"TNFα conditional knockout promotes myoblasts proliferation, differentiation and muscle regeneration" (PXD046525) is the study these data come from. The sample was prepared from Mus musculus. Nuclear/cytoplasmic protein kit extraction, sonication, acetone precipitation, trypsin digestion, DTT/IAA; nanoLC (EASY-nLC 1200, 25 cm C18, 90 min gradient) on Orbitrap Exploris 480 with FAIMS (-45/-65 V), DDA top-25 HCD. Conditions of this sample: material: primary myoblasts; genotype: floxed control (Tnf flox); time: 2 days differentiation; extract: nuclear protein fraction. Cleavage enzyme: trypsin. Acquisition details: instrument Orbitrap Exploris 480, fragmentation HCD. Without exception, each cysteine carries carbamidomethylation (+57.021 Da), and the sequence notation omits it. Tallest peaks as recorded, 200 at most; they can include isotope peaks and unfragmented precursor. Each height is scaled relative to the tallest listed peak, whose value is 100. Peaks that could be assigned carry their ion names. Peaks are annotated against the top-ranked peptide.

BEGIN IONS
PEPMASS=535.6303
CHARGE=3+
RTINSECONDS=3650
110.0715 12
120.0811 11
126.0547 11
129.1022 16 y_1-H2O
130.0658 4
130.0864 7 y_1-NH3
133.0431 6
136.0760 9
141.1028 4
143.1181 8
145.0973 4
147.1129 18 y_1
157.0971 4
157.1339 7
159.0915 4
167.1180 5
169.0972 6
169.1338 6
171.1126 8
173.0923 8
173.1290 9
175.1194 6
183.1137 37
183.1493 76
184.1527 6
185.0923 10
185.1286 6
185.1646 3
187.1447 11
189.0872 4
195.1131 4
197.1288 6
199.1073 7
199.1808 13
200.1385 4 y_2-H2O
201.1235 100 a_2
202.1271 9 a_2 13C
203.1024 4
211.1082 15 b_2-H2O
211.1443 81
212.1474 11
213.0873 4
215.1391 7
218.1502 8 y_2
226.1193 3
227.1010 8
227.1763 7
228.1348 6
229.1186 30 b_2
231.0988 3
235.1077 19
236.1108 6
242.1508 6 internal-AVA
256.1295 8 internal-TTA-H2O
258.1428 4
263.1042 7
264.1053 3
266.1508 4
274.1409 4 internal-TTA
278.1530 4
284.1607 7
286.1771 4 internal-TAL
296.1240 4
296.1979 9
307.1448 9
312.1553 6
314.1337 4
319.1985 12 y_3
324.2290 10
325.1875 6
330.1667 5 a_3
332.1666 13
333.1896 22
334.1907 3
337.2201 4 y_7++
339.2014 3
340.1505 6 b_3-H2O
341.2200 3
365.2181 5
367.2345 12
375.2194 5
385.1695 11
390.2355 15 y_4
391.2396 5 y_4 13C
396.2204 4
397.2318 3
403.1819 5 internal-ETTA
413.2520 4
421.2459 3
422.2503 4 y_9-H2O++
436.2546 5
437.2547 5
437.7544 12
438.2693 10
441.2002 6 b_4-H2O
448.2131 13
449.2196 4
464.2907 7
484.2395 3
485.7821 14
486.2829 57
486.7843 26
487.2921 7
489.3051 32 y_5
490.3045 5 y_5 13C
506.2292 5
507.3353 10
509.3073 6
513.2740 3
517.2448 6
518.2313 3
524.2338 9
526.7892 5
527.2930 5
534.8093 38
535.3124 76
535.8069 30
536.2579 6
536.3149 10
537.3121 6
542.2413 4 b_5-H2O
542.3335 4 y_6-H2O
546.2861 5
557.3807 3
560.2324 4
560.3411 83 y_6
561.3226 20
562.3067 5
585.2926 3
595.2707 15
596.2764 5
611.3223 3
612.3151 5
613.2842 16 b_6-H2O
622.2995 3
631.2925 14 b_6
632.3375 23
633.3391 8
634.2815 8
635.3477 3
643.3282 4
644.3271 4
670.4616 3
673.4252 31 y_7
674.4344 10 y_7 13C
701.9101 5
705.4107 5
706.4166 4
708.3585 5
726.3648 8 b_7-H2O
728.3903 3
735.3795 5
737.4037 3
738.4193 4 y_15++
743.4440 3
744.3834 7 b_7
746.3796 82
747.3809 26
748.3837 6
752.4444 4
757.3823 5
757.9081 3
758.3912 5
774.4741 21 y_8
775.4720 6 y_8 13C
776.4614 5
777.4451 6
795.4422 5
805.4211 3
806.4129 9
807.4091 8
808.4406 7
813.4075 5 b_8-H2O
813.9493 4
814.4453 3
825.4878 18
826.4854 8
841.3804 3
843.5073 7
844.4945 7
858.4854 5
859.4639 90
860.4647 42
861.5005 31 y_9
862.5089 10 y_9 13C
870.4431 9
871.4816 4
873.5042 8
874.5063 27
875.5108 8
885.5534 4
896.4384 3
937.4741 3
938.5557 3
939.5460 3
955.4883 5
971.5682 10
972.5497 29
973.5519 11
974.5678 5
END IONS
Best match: EVETTALSTIAVATAK (0.99)
Modified residues: none
Formula: C69H121N17O26
Precursor error: +1.4 ppm
Cleavages seen: 12 of 15
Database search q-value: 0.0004